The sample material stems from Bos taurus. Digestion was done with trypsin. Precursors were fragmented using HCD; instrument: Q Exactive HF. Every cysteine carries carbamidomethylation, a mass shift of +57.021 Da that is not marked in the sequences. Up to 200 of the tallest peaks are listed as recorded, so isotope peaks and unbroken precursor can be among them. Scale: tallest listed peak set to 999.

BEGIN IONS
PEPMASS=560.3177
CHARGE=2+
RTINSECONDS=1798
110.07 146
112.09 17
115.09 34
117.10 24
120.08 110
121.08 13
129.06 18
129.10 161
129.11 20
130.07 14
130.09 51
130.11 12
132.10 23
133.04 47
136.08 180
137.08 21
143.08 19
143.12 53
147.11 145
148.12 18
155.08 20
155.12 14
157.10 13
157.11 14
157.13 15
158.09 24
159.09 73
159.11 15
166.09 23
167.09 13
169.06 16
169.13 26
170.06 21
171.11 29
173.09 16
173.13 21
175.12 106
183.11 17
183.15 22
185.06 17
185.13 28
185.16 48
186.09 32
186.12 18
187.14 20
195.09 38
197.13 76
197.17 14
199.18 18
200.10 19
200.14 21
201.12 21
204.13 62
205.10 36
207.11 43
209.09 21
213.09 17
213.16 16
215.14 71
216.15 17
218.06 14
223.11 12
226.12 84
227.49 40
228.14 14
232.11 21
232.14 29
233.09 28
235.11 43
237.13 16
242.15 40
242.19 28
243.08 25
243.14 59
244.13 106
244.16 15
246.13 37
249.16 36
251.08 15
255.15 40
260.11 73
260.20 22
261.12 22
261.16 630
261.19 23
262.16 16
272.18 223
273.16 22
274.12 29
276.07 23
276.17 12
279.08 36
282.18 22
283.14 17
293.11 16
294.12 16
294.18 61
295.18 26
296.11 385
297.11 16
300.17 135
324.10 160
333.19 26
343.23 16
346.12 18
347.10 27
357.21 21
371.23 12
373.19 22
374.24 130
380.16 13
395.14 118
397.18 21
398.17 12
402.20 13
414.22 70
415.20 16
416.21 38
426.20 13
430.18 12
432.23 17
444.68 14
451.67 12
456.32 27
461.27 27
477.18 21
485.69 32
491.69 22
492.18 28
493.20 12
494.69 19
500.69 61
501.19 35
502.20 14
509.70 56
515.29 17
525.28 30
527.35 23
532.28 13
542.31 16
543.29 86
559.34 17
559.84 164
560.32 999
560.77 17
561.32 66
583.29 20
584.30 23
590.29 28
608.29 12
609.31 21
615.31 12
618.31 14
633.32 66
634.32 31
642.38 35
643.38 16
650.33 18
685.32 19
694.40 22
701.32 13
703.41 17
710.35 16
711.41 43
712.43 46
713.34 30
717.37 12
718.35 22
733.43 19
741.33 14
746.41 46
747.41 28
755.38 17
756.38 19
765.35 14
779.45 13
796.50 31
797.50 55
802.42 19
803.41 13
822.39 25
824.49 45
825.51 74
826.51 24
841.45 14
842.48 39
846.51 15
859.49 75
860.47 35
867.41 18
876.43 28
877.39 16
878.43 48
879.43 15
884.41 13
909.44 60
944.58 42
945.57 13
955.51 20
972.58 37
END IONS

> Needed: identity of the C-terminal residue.
The residue is arginine (R).

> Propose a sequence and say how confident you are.
FLISEILER - strong, 90%

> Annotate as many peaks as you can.
175.12: y1; 746.41: y6; 859.49: y7; 972.58: y8; 261.16: b2; 374.24: b3; 461.27: b4; 703.41: b6; 157.11: y1-H2O; 158.09: y1-NH3; 560.32: precursor²⁺; 112.09: imm. R-NH3; 120.08: imm. F; 129.11: imm. R; 121.08: imm. F M+1; 262.16: b2 M+1; 747.41: y6 M+1

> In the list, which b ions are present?
b2, b3, b4 and b6.